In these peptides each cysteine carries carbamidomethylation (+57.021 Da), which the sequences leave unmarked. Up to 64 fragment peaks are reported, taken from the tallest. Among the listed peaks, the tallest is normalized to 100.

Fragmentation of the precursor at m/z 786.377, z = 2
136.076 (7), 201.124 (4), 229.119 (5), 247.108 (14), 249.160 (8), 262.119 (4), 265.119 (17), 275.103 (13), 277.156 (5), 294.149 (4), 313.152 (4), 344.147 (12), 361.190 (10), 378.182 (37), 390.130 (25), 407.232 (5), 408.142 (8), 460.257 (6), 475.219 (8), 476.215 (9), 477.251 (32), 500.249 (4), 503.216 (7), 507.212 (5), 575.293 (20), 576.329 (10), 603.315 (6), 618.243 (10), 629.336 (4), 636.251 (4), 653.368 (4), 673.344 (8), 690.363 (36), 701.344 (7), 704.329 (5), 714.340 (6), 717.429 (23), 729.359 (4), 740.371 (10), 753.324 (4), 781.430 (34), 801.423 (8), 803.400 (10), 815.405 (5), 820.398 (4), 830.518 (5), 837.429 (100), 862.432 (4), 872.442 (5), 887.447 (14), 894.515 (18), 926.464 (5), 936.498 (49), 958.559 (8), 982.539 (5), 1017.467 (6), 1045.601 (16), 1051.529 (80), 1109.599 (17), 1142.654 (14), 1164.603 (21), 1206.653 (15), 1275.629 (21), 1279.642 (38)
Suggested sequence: EYDLDVFNVVCAK
Posterior probability: 99%
Mods: only the fixed ones
Formula: C70H106N16O23S
Precursor neutral mass: 1570.739 Da
Residues whose order the peaks leave open: E1-Y2, N8-V9, C11-K13
Annotation: 378.182: y3 | 477.251: y4 | 690.363: y6 | 837.429: y7 | 936.498: y8 | 1051.529: y9 | 1164.603: y10 | 1279.642: y11 | 408.142: b3 | 636.251: b5 | 201.124: y2-NH3 | 820.398: y7-NH3 | 275.103: b2-H2O | 390.130: b3-H2O | 503.216: b4-H2O | 618.243: b5-H2O | 265.119: a2 | 229.119: DL internal | 262.119: FN internal | 344.147: DLD internal | 361.190: VFN internal | 460.257: VFNV internal | 476.215: DVFN internal | 507.212: YDLD internal | 136.076: immonium Y

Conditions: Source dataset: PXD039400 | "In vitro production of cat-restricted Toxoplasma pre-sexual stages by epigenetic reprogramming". Species in the dataset: Homo sapiens and Toxoplasma gondii RH. Protease used: trypsin. Note that the instrument was Q Exactive HF.